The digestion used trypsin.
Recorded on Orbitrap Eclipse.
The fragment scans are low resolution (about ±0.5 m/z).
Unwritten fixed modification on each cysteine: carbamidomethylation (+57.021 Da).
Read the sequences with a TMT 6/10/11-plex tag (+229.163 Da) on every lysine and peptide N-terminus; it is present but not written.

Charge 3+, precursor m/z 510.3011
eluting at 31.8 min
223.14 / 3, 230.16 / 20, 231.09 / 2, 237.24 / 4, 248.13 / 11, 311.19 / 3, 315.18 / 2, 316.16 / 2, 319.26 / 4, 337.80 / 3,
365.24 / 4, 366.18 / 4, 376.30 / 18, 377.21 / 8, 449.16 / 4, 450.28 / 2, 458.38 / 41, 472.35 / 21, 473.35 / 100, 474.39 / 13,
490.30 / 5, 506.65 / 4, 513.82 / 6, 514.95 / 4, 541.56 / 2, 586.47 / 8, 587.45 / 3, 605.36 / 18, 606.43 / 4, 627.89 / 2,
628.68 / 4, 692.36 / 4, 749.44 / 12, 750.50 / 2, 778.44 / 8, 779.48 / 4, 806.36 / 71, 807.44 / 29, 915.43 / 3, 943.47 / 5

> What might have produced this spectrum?
FLDSGGHLPK
Confidence: 99%
Also possible: none close

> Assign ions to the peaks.
237.24 = y2(2+) | 376.30 = y1 | 472.35 = b7(2+) or b2-H2O | 473.35 = y2 | 474.39 = y2 isotope | 490.30 = b2 | 586.47 = y3 | 587.45 = y3 isotope | 605.36 = b3 | 606.43 = b3 isotope | 692.36 = b4 | 749.44 = b5 | 750.50 = b5 isotope | 806.36 = b6 | 807.44 = b6 isotope | 943.47 = b7

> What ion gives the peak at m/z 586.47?
m/z 586.47 is identified as y3, representing the last 3 residues (LPK), charge 1+.